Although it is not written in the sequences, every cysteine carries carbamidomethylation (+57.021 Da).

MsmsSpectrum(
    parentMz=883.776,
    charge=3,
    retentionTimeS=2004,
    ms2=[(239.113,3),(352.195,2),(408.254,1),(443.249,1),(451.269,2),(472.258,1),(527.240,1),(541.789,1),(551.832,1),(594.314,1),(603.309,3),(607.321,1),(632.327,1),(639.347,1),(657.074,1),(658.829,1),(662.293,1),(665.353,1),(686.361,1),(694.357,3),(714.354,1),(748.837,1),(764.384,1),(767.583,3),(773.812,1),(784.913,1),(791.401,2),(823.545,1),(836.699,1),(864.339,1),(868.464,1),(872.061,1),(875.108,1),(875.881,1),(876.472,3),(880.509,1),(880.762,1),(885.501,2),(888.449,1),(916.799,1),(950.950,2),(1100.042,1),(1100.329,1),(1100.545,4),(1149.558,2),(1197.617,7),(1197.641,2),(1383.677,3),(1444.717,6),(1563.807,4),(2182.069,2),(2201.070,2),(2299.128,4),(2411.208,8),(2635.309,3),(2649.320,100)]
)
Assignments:
| m/z | ion |
|---|---|
| 2649.320 | prec |
| 2411.208 | y23 |
| 1197.617 | b11-H2O |
| 1444.717 | b14 |
| 603.309 | y11++ |
| 239.113 | b2 |
| 694.357 | b13++ |
| 876.472 | y8 |
| 352.195 | b3 |
| 2182.069 | y21-NH3 |
| 451.269 | b4 |
| 885.501 | b8 |
| 1149.558 | y22++ |
| 658.829 | b12++ |
| 1100.042 | y21++ |
| 594.314 | y11-H2O++ |
| 443.249 | b8++ |
| 541.789 | b10-H2O++ |
| 714.354 | b14-NH3++ |
Possible identities:
- THIVPISHSQDTAGPMTLTVEDTAK: 90%
Mods: none
Molecular formula: C113H185N31O40S
Theoretical neutral mass: 2648.3116 Da
From protein: Enantioselective peptide amidase (CCNA_02558, A0A0H3C9E2)
Taxon: Caulobacter vibrioides
Order taken from the database: T1-H2, P5-H8, S9-T12, P15-T17, L18-K25

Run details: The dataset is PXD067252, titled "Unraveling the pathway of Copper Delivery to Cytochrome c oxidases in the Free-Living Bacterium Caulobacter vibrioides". This sample is of Caulobacter vibrioides NA1000 origin. Sample conditions: strain: NA1000; material: whole cells. Enzyme: trypsin. Spectra were acquired on timsTOF Pro.